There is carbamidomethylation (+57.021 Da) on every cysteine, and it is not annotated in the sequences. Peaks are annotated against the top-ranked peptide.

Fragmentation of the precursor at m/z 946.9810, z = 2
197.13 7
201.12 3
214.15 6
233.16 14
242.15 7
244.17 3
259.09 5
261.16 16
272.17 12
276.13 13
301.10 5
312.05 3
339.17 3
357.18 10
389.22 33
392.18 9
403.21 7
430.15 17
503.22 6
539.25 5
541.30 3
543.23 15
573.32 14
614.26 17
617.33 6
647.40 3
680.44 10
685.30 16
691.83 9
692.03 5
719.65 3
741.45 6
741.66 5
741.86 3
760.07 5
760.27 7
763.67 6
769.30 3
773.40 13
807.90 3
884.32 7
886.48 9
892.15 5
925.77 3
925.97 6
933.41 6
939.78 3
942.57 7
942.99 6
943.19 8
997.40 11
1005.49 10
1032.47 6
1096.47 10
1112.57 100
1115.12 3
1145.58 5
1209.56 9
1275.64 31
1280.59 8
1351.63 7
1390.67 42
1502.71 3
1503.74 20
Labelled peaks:
| m/z | ion |
|---|---|
| 1112.57 | y10 |
| 1390.67 | y12 |
| 389.22 | b3 |
| 1275.64 | y11 |
| 1503.74 | y13 |
| 261.16 | b2 |
| 233.16 | a2 |
| 276.13 | internal FQ |
| 773.40 | y7 |
| 272.17 | y2 |
| 357.18 | internal QID |
| 392.18 | internal IDY |
| 886.48 | y8 |
| 403.21 | y3 |
| 242.15 | internal QI |
| 617.33 | b5 |
| 214.15 | internal QI-CO |
| 807.90 | y14-NH3^2 |
First choice: LFQIDYPEIAEGIMPR picked at isotope +1 (high, 90%)
Monoisotopic mass: 1890.9550 Da | Explained intensity: 53% | Protein: Splicing factor 3A subunit 2 (SF3A2, Q15428) | Neutral mass: 1891.947 Da (M+1 peak) | Order not shown by the fragments: L1-F2, P7-E8, A10-I13, P15-R16

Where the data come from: The sample was sourced from Homo sapiens. Recorded for this sample: material: cell lysate tryptic digest; method: 1D RP UHPLC-MS/MS, 480 min gradient. Fragmented by HCD.